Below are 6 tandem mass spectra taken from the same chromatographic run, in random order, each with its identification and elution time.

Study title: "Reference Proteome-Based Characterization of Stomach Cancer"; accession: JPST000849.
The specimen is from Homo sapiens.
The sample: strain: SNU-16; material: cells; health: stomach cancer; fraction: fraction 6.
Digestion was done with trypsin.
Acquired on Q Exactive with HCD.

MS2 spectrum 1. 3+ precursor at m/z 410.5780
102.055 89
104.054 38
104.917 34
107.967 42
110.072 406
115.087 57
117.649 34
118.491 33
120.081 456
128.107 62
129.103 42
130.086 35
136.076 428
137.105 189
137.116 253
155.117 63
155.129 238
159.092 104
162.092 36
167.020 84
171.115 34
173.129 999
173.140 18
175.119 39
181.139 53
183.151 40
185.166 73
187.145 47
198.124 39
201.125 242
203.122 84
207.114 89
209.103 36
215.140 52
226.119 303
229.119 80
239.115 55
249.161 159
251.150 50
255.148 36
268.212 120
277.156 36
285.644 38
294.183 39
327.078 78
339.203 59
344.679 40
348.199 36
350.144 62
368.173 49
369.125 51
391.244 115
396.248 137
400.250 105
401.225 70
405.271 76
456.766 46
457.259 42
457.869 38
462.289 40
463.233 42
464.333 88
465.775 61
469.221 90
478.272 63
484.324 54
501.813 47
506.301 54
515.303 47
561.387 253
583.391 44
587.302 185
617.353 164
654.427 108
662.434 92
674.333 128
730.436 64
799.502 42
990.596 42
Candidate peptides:
1. SLVMHTPPVLK(+8) | 0.99
Peak identities: 104.054 (Imm-M), 110.072 (Imm-H), 137.116 (y1-H2O), 155.129 (y1), 173.129 (a2), 201.125 (b2), 268.212 (y2), 294.183 (int. PPV), 391.244 (y7-H2O²⁺), 400.250 (y7²⁺), 456.766 (y8-H2O²⁺), 457.259 (y8-NH3²⁺), 464.333 (y4), 465.775 (y8²⁺), 506.301 (y9-H2O²⁺), 515.303 (y9²⁺), 561.387 (y5), 662.434 (y6), 799.502 (y7)
RT: 55.8 min

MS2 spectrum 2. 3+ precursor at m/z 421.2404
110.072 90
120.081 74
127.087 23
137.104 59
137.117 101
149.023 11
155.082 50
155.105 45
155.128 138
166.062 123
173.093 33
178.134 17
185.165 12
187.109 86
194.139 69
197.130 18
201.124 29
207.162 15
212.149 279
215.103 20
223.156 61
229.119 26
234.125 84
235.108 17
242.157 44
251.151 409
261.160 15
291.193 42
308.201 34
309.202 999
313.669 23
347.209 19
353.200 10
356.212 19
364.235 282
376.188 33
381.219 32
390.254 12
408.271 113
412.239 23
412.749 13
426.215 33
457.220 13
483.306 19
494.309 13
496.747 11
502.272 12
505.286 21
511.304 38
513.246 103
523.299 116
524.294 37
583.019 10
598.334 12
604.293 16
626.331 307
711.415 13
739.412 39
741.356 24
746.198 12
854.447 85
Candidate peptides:
1. IHLFDIDVPGK(+8) | 0.99
Peak identities: 110.072 (Imm-H), 120.081 (Imm-F), 127.087 (int. PG-CO), 137.117 (y1-H2O), 155.082 (int. PG), 155.105 (y3²⁺), 155.128 (y1), 187.109 (int. DV-CO), 194.139 (y2-H2O), 197.130 (int. VP), 201.124 (int. DI-CO), 212.149 (y2), 215.103 (int. DV), 223.156 (a2), 229.119 (int. DI), 251.151 (b2), 261.160 (int. LF), 291.193 (y3-H2O), 309.202 (y3), 313.669 (b5²⁺), 364.235 (b3), 376.188 (int. LFD), 408.271 (y4), 483.306 (a4), 505.286 (y5-H2O), 511.304 (b4), 513.246 (int. HLFD), 523.299 (y5), 598.334 (a5), 626.331 (b5), 739.412 (b6), 854.447 (b7)
RT: 86.7 min

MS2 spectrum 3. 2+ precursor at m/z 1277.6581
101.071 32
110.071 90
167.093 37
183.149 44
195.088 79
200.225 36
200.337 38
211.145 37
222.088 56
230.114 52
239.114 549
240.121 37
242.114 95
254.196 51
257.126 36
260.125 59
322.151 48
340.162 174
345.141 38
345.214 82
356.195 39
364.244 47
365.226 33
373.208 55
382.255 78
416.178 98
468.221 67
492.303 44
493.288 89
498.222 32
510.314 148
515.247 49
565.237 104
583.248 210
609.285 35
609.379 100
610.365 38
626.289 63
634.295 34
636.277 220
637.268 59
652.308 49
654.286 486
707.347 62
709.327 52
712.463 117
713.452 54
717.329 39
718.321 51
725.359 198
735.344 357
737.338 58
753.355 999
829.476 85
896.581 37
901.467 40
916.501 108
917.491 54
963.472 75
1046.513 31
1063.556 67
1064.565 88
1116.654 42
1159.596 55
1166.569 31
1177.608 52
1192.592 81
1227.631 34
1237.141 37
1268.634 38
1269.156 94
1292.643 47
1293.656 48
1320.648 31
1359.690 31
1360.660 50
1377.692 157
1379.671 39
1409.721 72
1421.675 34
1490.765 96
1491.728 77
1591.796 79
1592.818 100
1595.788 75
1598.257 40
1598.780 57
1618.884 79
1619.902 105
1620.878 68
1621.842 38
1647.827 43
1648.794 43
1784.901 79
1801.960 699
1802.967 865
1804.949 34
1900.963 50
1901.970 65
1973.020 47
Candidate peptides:
1. THTQDAVPLTLGQEFSGYVQQVK(+8) | 0.99
Peak identities: 101.071 (Imm-Q), 110.071 (Imm-H), 183.149 (int. PL-CO), 211.145 (int. PL), 230.114 (int. TQ), 239.114 (b2), 254.196 (y2), 257.126 (int. QQ), 322.151 (b3-H2O), 340.162 (b3), 345.141 (int. TQD), 356.195 (int. VQQ), 364.244 (y3-H2O), 365.226 (y3-NH3), 382.255 (y3), 416.178 (int. TQDA), 468.221 (b4), 492.303 (y4-H2O), 493.288 (y4-NH3), 510.314 (y4), 565.237 (b5-H2O), 583.248 (b5), 609.379 (y5), 626.289 (a6), 636.277 (b6-H2O), 654.286 (b6), 725.359 (a7), 735.344 (b7-H2O), 753.355 (b7), 916.501 (y8), 1269.156 (precursor-NH3²⁺), 1359.690 (y12-H2O), 1360.660 (y12-NH3), 1377.692 (y12), 1490.765 (y13), 1801.960 (y16), 1802.967 (y16 isotope)
RT: 90.6 min

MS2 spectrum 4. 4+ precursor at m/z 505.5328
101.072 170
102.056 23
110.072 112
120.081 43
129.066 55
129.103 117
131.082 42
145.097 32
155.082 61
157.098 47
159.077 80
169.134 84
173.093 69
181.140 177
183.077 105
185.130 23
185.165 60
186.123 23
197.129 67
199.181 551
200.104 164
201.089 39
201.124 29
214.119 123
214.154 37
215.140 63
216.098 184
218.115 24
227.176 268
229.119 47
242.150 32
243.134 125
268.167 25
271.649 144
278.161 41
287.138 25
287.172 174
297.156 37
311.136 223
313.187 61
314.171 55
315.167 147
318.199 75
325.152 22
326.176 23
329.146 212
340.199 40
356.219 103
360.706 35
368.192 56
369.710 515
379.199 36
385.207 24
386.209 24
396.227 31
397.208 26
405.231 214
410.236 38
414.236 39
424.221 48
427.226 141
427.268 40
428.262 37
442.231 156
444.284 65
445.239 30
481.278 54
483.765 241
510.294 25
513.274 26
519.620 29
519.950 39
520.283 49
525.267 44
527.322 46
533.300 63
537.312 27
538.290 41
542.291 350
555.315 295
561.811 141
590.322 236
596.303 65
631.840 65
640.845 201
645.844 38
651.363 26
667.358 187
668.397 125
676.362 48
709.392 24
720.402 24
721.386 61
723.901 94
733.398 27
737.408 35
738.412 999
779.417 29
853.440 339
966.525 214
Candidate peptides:
1. LLEAQIATGGVIDPVHSHR(+6) | 0.99
Peak identities: 101.072 (Imm-Q), 102.056 (Imm-E), 110.072 (Imm-H), 129.103 (int. GV-CO), 131.082 (int. TG-CO), 145.097 (int. AT-CO), 155.082 (int. AT-H2O), 157.098 (int. GV), 159.077 (int. TG), 169.134 (int. PV-CO), 173.093 (int. AT), 181.140 (y1), 183.077 (int. EA-H2O), 185.130 (int. IA), 197.129 (int. PV), 199.181 (a2), 200.104 (int. AQ), 201.089 (int. EA), 201.124 (int. ID-CO), 214.119 (int. GGV), 214.154 (int. QI-CO), 215.140 (int. LE-CO), 216.098 (int. TGG), 227.176 (b2), 229.119 (int. ID), 242.150 (int. QI), 243.134 (int. LE), 271.649 (y4²⁺), 287.138 (int. ATGG), 311.136 (int. EAQ-H2O), 313.187 (int. AQI), 314.171 (int. LEA), 315.167 (int. TGGV), 318.199 (y2), 329.146 (int. EAQ), 356.219 (b3), 360.706 (y6-H2O²⁺), 369.710 (y6²⁺), 385.207 (int. GVID), 405.231 (y3), 414.236 (int. QIAT), 427.226 (y7²⁺), 442.231 (int. LEAQ), 483.765 (y8²⁺), 525.267 (y4-NH3), 527.322 (a5), 533.300 (y9²⁺), 538.290 (b5-NH3), 542.291 (y4), 555.315 (b5), 561.811 (y10²⁺), 590.322 (y11²⁺), 631.840 (y12-H2O²⁺), 640.845 (y12²⁺), 667.358 (y13-H2O²⁺), 668.397 (b6), 676.362 (y13²⁺), 720.402 (y6-H2O), 721.386 (y6-NH3), 723.901 (y14-H2O²⁺), 738.412 (y6), 853.440 (y7), 966.525 (y8)
RT: 68.5 min

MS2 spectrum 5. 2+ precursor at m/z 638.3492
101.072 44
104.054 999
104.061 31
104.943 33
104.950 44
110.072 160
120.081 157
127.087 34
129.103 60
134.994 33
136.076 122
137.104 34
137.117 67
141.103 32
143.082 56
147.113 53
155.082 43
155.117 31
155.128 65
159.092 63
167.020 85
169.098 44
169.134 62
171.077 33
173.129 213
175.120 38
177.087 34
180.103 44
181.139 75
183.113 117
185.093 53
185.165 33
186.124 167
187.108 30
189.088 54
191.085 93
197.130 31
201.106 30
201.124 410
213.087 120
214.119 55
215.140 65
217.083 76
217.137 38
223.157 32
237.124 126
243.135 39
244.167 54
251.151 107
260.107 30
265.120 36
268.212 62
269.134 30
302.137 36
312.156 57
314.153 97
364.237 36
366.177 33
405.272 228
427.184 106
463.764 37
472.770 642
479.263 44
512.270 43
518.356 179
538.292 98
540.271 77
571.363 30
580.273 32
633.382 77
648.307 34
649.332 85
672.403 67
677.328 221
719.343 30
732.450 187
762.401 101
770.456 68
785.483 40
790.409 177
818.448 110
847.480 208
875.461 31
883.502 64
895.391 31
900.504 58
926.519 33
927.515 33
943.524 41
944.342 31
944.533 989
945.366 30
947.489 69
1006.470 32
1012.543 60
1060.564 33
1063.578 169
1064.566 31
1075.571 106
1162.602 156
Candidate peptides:
1. ISMPDVDLHLK(+8) | 0.99
Peak identities: 104.054 (Imm-M), 110.072 (Imm-H), 137.117 (y1-H2O), 155.128 (y1), 173.129 (a2), 183.113 (b2-H2O), 185.093 (int. PD-CO), 201.124 (b2), 213.087 (int. PD), 223.157 (int. LH-CO), 251.151 (int. LH), 268.212 (y2), 312.156 (int. PDV), 314.153 (b3-H2O), 364.237 (int. LHL), 366.177 (int. DLH), 405.272 (y3), 427.184 (int. PDVD), 463.764 (y8-H2O²⁺), 472.770 (y8²⁺), 479.263 (int. DLHL), 518.356 (y4), 538.292 (y9²⁺), 540.271 (int. PDVDL), 633.382 (y5), 677.328 (int. PDVDLH), 732.450 (y6), 847.480 (y7), 926.519 (y8-H2O), 927.515 (y8-H2O isotope), 944.533 (y8), 1075.571 (y9), 1162.602 (y10)
RT: 77.3 min

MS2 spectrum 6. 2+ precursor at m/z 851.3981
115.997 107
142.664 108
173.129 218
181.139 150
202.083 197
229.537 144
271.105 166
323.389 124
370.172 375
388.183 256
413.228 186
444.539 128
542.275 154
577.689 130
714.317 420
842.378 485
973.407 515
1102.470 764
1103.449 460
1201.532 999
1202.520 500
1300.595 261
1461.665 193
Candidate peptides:
1. ISGGSVVEMQGDEMTR(+6) | 0.99
Peak identities: 173.129 (a2), 181.139 (y1), 202.083 (int. SGG), 413.228 (y3), 542.275 (y4), 714.317 (y6), 842.378 (y7), 973.407 (y8), 1102.470 (y9), 1201.532 (y10), 1300.595 (y11)
RT: 55.3 min